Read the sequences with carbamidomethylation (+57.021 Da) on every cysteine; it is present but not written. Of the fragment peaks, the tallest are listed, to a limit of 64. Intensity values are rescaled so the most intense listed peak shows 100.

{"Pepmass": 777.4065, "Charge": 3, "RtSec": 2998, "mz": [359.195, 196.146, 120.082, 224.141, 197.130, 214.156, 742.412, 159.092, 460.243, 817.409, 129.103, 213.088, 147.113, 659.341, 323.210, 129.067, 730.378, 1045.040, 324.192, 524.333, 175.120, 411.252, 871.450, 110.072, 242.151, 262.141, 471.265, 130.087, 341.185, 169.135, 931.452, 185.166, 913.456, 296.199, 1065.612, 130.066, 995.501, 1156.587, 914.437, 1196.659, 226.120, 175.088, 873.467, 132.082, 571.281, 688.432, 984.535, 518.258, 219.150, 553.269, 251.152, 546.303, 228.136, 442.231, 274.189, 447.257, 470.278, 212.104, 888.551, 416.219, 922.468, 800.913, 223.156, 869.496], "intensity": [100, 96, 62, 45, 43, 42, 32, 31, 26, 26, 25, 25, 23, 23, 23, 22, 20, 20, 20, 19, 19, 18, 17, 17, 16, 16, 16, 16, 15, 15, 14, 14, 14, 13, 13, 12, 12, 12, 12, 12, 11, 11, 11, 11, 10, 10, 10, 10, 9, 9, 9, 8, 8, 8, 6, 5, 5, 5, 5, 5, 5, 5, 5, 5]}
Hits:
  QIVFLQ(deam)RPVMWNSAAQTPDK: secure, 99%
Monoisotopic mass: 2329.1889 Da; Precursor mass error: +3.8 ppm; Cleavages seen: 10 of 19; Protein match: Raftlin-2 (RFTN2, Q52LD8); Location: 393-412; Organism: Homo sapiens; Residues whose order the peaks leave open: Q1-I2, F4-W11, A15-Q16
What each peak is:
* 359.20 = y3
* 120.08 = imm(F)
* 224.14 = b2-H2O
* 197.13 = internal PV
* 214.16 = a2
* 159.09 = imm(W)
* 460.24 = y4
* 817.41 = y8
* 129.10 = y1-H2O
* 213.09 = internal PD
* 147.11 = y1
* 659.34 = y6
* 323.21 = b3-H2O
* 730.38 = y7
* 1045.04 = y18^2
* 324.19 = b3-NH3
* 242.15 = b2
* 262.14 = y2
* 471.27 = b4-NH3
* 130.09 = y1-NH3
* 341.19 = y3-H2O
* 169.14 = internal PV-CO
* 931.45 = y9
* 913.46 = y16-NH3^2
* 1065.61 = b9-NH3
* 995.50 = y17^2
* 1196.66 = b10-NH3
* 546.30 = internal FLQ(deam)R
* 442.23 = y4-H2O
* 470.28 = b4-H2O
* 869.50 = b7-NH3

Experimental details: Biological source: Homo sapiens. Digest: trypsin. Fragmentation mode: HCD.